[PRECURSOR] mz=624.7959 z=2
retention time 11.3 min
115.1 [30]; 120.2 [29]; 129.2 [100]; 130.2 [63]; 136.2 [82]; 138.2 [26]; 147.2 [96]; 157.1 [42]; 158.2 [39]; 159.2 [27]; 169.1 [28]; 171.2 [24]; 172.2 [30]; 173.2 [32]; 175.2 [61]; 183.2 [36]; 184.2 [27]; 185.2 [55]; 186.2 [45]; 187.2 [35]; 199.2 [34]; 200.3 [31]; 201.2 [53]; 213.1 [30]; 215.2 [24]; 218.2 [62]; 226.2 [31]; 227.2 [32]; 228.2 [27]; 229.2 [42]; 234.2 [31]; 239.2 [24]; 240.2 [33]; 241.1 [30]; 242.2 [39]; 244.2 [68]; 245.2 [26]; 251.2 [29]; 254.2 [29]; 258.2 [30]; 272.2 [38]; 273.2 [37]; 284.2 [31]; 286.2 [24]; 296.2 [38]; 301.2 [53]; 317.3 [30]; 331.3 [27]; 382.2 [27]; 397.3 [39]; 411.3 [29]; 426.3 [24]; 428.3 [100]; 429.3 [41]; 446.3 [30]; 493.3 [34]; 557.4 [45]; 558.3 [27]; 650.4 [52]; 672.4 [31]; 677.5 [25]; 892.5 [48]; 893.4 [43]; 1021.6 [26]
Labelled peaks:
* 136.2 = imm Y
* 157.1 = y1-H2O
* 175.2 = y1
* 201.2 = a2
* 229.2 = b2
* 331.3 = y3
* 397.3 = b4-NH3
* 411.3 = y4-NH3
* 428.3 = y4
* 557.4 = y5
* 672.4 = y6
* 892.5 = y8
Proposed peptide: IDQGYDEPGVR
ID confidence: 99%
PTMs: none | Precursor error: -0.8 ppm | Species: Apis mellifera | Stretches of unproven order: I1-D2, G4-Y5, G9-V10

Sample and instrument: Organism of origin: Apis mellifera. Sample conditions: material: hemocytes; extract: cell-surface tryptic shaving peptides. Proteins were proteolysed with trypsin. Instrument: Orbitrap Exploris 240, HCD. Fragment tolerance: 0.5 m/z.